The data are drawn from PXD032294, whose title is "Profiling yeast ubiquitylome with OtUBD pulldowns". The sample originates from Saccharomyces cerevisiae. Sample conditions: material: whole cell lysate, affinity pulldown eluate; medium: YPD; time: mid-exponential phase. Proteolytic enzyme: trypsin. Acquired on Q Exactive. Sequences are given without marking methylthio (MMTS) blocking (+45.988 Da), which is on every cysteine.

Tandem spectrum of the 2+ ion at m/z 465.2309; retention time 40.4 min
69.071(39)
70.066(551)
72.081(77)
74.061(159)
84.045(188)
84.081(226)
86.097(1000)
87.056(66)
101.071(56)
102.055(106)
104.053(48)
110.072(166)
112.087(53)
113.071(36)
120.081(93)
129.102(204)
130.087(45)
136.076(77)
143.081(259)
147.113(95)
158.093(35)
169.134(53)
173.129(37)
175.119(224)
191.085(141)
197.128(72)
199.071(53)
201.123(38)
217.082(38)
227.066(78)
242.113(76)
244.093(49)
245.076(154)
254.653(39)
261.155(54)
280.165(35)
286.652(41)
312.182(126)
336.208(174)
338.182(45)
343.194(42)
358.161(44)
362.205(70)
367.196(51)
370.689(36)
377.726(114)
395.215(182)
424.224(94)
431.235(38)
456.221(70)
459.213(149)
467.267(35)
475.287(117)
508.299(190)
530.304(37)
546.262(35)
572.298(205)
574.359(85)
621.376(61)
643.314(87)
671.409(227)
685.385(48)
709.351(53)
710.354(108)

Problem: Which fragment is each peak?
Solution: 175.119 y1, 312.182 y2, 459.213 y3, 572.298 y4, 286.652 y4++, 685.385 y5, 343.194 y5++, 245.076 b2, 358.161 b3, 158.093 y1-NH3, 395.215 y3-CH4SO, 508.299 y4-CH4SO, 254.653 y4-CH4SO++, 227.066 b2-H2O, 102.055 a1, 217.082 a2, 456.221 p-H2O++, 84.045 Imm-E-H2O, 86.097 Imm-L/I, 104.053 Imm-M, 110.072 Imm-H, 112.087 Imm-R-NH3

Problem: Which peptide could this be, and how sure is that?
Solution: EDILM[+15.9949]HR
Reliability: firm